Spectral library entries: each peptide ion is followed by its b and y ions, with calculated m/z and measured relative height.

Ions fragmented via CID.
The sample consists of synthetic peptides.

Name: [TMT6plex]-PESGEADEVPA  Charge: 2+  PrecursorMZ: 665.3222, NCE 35
187.1077 40 y2
456.2656 20 b2
530.2457 20 y5
543.2976 10 b3
600.3190 30 b4
601.2828 30 y6
729.3616 20 b5
730.3254 10 y7
800.3987 30 b6
915.4257 10 b7
1044.4683 80 b8
1143.5367 999 b9

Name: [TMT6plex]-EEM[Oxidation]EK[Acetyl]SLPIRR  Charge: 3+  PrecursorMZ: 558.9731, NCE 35
175.1190 80 y1
271.1821 120 y4++
327.7241 50 y5++
331.2201 60 y2
359.2128 70 b1
371.2401 60 y6++
444.3041 40 y3
456.2929 999 y7++
467.7231 120 b5++
488.2554 180 b2
511.2391 100 b6++
520.8142 30 y8++
541.3569 390 y4
594.3319 200 y9++
635.2908 50 b3
654.4410 20 y5
658.8532 60 y10++
672.8495 10 b9++
741.4730 50 y6
750.9001 480 b10++
764.3334 200 b4
934.4389 20 b5
1021.4709 70 b6
1134.5551 30 b7

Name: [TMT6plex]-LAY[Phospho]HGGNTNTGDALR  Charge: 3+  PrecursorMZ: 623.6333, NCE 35
175.1190 20 y1
288.2030 40 y2
316.6718 10 y6++
343.2543 90 b1
359.2401 649 y3
373.6932 10 y7++
397.6936 849 b4++
414.2914 110 b2
424.2170 20 y8++
426.2043 609 b5++
454.7151 539 b6++
474.2671 90 y4
481.2385 10 y9++
509.7492 30 y10++
511.7365 949 b7++
531.2885 380 y5
538.2599 60 y11++
562.2604 220 b8++
606.7894 529 y12++
619.2819 80 b9++
632.3362 250 y6
657.3210 170 b3
669.8057 80 b10++
698.3164 20 b11++
728.3043 50 y13++
746.3792 490 y7
755.8299 999 b12++
763.8228 20 y14++
791.3484 280 b13++
794.3799 320 b4
847.4268 320 y8
851.4014 30 b5
908.4229 40 b6
961.4697 120 y9
1018.4912 160 y10
1022.4658 20 b7
1075.5127 260 y11